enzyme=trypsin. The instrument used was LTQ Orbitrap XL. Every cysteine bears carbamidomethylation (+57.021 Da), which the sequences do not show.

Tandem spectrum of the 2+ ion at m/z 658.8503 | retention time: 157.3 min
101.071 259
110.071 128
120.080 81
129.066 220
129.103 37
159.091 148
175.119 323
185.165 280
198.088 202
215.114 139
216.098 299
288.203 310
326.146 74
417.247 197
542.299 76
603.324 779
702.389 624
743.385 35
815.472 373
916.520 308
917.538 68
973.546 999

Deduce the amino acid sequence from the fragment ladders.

A precursor at m/z 658.8503 with charge 2+ means a neutral mass of 1315.686 Da.

y ions read from the C-terminal end; the starting point is water plus a proton (19.018):
y1 175.119: +156.101 = R
y2 288.203: +113.084 = L/I
y3 417.247: +129.044 = E
y4 603.324: +186.077 = W
y5 702.389: +99.065 = V
y6 815.472: +113.083 = L/I
y7 916.520: +101.048 = T
y8 973.546: +57.026 = G
Remaining mass between the last y ion and MH+: 343.15 = a stretch that the mass alone does not identify

b-ion series, N-terminus onward, starting at 1.007 (a proton):
b? 129.066: +128.059 = a mass that would fit Q, or A + G
b? 216.098: +87.032 = S

b 216.098 plus y 973.546 differs from the neutral mass plus two protons by 128.06 = Q

The steps fix <128.059>SQGTLVWELR, where a mass stands for residues that they leave open. Mass does not tell L from I, so L stands for either.

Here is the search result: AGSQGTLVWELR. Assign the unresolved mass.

AG weighs 128.059, for the gap of 128.059.
The whole peptide comes to 1315.688 Da, against 1315.686 measured.

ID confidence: almost certain, 99%
Identified fragments:
* 973.546 = y8
* 603.324 = y4
* 702.389 = y5
* 815.472 = y6
* 175.119 = y1
* 288.203 = y2
* 916.520 = y7
* 216.098 = b3
* 101.071 = a2
* 129.066 = b2
* 198.088 = b3-18
* 417.247 = y3
* 159.091 = imm W
* 542.299 = y9-18(2+)
* 326.146 = b4-18